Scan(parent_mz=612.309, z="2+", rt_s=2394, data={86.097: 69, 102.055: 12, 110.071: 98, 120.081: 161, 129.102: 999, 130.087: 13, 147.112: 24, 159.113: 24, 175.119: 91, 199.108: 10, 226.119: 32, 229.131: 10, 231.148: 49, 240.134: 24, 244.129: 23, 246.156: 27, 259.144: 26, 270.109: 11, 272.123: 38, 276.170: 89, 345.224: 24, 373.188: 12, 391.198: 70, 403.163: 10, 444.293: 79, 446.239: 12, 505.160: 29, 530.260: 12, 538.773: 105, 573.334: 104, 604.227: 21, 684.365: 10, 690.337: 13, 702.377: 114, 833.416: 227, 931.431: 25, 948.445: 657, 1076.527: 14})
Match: FKDMEEVVAR (confident, 99%)
Molecular formula: C53H86N14O17S
Bonds covered: 9 of 9
From protein: Omega-crystallin (DPMN_143512, A0A9D4GGH5)
Protein's organism: Dreissena polymorpha
Residues whose order the peaks leave open: none
Peak annotations:
102.055,imm. E
120.081,imm. F
175.119,y1
229.131,y2-NH3
244.129,internal KD
246.156,y2
259.144,b2-NH3
276.170,b2
345.224,y3
373.188,b3-H2O
391.198,b3
444.293,y4
505.160,internal DMEE
530.260,y9-NH3^2
538.773,y9^2
573.334,y5
684.365,y6-H2O
702.377,y6
833.416,y7
948.445,y8

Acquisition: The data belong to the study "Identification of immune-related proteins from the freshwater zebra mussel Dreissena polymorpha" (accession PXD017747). Organism: Dreissena polymorpha. Peptides were generated by digestion with trypsin. Run on Q Exactive HF.